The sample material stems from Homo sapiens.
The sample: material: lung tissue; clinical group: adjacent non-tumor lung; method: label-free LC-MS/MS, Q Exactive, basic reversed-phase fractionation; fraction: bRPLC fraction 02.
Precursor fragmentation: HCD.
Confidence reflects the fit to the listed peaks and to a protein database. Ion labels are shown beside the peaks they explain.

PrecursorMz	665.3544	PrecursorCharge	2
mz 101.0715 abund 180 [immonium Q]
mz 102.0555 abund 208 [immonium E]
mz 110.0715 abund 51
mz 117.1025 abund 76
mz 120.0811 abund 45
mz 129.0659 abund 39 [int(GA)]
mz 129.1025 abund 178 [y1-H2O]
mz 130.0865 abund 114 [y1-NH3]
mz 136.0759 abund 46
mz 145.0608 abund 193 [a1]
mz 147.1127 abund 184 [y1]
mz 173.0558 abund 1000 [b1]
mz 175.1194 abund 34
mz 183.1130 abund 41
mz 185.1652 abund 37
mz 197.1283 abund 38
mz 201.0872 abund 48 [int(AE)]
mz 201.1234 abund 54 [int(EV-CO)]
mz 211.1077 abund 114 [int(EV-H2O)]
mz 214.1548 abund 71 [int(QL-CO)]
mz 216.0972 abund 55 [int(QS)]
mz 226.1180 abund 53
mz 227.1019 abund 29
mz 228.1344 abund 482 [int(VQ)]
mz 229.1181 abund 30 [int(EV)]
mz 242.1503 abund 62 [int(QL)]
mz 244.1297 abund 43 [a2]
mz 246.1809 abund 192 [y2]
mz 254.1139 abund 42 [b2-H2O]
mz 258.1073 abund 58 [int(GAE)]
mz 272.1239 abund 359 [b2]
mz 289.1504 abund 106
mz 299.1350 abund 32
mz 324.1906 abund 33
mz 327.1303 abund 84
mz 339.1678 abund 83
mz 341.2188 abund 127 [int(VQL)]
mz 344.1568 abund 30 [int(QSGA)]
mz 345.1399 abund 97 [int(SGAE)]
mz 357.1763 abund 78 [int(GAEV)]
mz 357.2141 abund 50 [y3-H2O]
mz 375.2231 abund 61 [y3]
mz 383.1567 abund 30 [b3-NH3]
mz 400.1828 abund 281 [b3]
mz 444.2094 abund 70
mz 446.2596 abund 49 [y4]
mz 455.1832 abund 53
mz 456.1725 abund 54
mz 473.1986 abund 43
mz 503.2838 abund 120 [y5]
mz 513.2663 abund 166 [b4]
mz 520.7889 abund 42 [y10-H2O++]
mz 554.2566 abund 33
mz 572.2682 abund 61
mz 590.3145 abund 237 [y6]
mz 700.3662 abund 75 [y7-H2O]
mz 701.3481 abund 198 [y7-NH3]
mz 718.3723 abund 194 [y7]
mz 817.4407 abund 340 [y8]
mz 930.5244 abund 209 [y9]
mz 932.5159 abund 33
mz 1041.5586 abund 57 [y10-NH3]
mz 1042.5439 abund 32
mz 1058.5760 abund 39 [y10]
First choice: [Carbamyl]-Q[Deamidated]VQLVQSGAEVK, probability 0.99
Formula: C56H96N16O21 | Monoisotopic mass: 1328.6936 Da | Precursor mass error: +0.5 ppm | Explained intensity: 84% | Precursor neutral mass: 1328.694 Da | Residues the ladder does not order: none